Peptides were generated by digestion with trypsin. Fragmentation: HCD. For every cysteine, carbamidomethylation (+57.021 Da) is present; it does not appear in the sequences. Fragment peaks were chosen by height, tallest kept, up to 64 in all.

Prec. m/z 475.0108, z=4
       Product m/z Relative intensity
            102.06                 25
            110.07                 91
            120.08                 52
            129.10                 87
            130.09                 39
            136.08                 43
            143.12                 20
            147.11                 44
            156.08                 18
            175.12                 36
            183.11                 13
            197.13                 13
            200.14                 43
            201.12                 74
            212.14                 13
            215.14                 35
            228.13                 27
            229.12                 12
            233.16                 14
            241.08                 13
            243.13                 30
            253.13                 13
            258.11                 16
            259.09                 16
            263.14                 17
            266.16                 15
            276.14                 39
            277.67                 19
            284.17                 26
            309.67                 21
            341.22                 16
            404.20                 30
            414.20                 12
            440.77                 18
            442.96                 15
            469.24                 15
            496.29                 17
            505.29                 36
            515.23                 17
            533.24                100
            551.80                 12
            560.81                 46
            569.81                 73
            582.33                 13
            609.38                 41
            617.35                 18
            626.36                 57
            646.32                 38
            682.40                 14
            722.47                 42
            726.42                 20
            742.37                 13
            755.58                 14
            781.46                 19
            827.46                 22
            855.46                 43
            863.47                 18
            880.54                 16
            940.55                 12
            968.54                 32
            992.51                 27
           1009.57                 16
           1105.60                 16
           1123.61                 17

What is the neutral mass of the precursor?
1896.014 Da. Working: subtract the proton mass 1.00728 from the m/z, then multiply by 4.

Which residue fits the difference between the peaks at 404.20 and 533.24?
Between the peaks lies a gap of 129.04, matching glutamate (E), for which the residue mass is 129.04.

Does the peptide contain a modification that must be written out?
Yes, the following: oxidation on M1.

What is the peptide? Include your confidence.
M[Oxidation]KQEILEEVVRELHK
Probability: 0.99

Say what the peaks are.
102.06 (imm. E) | 110.07 (imm. H) | 129.10 (y1-18) | 130.09 (y1-17) | 147.11 (y1) | 201.12 (internal EV-28) | 212.14 (b2-64) | 215.14 (internal EI-28) | 229.12 (internal EV) | 241.08 (internal EE-18) | 243.13 (internal EI) | 258.11 (internal QE) | 259.09 (internal EE) | 266.16 (y2-18) | 276.14 (b2) | 284.17 (y2) | 404.20 (b3) | 440.77 (y7^2+) | 469.24 (b4-64) | 496.29 (y8-18^2+) | 505.29 (y8^2+) | 515.23 (b4-18) | 533.24 (b4) | 560.81 (y9-18^2+) | 569.81 (y9^2+) | 582.33 (b5-64) | 617.35 (y10-18^2+) | 626.36 (y10^2+) | 646.32 (b5) | 682.40 (y5) | 880.54 (y7) | 1009.57 (y8)

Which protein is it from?
Ena/VASP-like protein (EVL, Q9UI08, Homo sapiens), residues 383 to 397 (shared; other genes: 1).